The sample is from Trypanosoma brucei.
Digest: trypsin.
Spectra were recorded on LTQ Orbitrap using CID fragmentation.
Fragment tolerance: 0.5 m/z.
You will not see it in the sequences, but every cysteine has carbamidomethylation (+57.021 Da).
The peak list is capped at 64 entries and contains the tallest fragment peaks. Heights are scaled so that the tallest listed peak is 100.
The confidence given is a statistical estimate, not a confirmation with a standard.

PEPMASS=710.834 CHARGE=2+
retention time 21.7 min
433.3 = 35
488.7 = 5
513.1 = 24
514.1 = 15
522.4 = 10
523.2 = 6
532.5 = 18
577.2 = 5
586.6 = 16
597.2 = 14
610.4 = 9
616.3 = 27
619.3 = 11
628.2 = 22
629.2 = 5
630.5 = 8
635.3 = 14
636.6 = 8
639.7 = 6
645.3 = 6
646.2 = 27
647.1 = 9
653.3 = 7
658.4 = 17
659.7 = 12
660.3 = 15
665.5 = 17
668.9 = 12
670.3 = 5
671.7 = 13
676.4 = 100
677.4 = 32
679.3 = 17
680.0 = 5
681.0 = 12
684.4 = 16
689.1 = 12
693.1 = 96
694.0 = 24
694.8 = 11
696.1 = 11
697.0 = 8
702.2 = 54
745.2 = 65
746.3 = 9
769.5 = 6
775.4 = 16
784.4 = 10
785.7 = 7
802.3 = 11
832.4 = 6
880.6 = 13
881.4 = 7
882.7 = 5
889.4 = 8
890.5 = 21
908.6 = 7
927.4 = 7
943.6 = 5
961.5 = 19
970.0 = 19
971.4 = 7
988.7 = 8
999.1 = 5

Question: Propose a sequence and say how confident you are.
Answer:
#1 (ac)-TTNTADVGSVEER	secure

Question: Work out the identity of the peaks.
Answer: 676.4 y6, 702.2 precursor-18^2, 433.3 y3, 677.4 y6 M+1, 628.2 b6-18, 890.5 y8, 961.5 y9, 775.4 y7, 619.3 y5, 784.4 b8-18, 988.7 b10, 889.4 b9, 629.2 b6-18 M+1